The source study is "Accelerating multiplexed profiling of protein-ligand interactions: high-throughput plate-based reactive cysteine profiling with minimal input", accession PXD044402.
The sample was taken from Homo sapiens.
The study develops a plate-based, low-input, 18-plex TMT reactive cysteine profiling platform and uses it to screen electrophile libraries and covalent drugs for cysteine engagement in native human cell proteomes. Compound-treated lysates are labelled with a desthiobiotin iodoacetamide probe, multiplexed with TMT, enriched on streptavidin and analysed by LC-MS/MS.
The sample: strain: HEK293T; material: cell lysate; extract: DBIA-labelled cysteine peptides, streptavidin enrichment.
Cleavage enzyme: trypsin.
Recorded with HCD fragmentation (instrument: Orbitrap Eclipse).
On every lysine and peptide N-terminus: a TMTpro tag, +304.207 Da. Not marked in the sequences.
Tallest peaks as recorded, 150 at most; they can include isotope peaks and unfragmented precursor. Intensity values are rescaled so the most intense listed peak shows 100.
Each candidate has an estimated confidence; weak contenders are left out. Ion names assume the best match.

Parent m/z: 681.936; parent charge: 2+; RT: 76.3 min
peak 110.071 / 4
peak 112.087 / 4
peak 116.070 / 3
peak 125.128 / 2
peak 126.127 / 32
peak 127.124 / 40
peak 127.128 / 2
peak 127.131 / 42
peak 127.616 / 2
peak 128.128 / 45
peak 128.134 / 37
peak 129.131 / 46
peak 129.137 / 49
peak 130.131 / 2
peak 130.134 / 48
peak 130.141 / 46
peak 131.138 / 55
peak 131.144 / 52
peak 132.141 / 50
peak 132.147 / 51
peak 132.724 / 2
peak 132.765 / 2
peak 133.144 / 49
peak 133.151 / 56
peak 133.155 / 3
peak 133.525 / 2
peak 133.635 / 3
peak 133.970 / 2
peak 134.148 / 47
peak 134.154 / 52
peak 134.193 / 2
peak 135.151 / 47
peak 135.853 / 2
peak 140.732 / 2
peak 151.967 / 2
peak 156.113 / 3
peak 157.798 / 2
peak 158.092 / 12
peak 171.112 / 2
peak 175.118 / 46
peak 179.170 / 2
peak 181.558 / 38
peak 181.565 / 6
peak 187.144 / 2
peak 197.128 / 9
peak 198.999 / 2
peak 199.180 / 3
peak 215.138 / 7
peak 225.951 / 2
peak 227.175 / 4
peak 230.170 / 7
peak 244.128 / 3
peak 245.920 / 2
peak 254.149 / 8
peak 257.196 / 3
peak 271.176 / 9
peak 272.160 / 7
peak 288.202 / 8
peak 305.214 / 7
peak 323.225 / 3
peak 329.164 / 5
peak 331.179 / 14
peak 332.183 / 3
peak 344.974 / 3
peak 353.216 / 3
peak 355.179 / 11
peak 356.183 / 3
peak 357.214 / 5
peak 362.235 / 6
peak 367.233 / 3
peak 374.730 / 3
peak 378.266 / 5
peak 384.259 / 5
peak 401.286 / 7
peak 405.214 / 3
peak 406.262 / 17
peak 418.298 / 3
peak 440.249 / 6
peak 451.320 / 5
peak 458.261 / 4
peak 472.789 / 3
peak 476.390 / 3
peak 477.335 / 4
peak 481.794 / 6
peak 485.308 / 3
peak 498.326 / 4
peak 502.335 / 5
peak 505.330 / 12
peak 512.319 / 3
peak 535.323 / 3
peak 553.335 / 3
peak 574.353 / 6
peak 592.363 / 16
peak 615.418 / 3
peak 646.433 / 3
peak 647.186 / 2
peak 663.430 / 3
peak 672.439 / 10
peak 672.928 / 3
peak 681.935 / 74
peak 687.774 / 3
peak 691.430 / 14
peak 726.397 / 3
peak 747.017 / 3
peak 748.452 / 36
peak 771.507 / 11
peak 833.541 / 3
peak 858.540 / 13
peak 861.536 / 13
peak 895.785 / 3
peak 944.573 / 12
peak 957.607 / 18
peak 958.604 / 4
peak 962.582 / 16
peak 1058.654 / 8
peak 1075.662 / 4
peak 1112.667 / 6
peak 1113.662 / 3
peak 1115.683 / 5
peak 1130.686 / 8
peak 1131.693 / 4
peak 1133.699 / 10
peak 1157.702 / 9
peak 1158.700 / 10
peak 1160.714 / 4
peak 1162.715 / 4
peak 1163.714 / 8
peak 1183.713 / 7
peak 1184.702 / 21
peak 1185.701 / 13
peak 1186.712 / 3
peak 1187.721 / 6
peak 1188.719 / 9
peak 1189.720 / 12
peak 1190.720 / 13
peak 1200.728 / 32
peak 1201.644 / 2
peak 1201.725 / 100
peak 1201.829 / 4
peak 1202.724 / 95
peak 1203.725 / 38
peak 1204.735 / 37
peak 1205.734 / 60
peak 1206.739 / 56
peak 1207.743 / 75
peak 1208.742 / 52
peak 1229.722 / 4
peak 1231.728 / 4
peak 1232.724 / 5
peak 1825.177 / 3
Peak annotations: 112.09 is Imm-R-NH3; 126.13 is tag reporter; 127.12 is tag reporter; 127.13 is tag reporter; 127.13 is tag reporter; 128.13 is tag reporter; 128.13 is tag reporter; 129.13 is tag reporter; 129.14 is tag reporter; 130.13 is tag reporter; 130.13 is tag reporter; 130.14 is tag reporter; 131.14 is tag reporter; 131.14 is tag reporter; 132.14 is tag reporter; 132.15 is tag reporter; 133.14 is tag reporter; 133.15 is tag reporter; 133.16 is tag reporter; 134.15 is tag reporter; 134.15 is tag reporter; 135.15 is tag reporter; 158.09 is y1-NH3; 175.12 is y1; 244.13 is int SVG; 254.15 is int GLT-H2O; 271.18 is y2-NH3; 272.16 is int GLT; 288.20 is y2; 305.21 is whole tag; 357.21 is int SVGL; 378.27 is a1; 384.26 is y3-NH3; 401.29 is y3; 406.26 is b1; 477.34 is a2; 485.31 is y4-NH3; 502.34 is y4; 505.33 is b2; 574.35 is b3-H2O; 592.36 is b3; 615.42 is y5; 663.43 is a4; 672.44 is y6; 672.93 is prec-H2O++; 681.94 is prec++; 691.43 is b4; 748.45 is b5; 771.51 is y7; 833.54 is a6; 858.54 is y8; 861.54 is b6; 944.57 is b7-H2O; 957.61 is y9; 958.60 is y9 isotope; 962.58 is b7; 1075.66 is b8
Peptide call: TVSVGLTLLR (confident, 99%)
Modifications: only the fixed ones | Chemical formula: C55[13C]7H112N14[15N]2O17 | Calculated monoisotopic mass: 1361.8567 Da | Explained intensity: 57% | Bond coverage: 9 of 9 | Protein: Nuclear pore membrane glycoprotein 210 (NUP210, Q8TEM1) | Protein's organism: Homo sapiens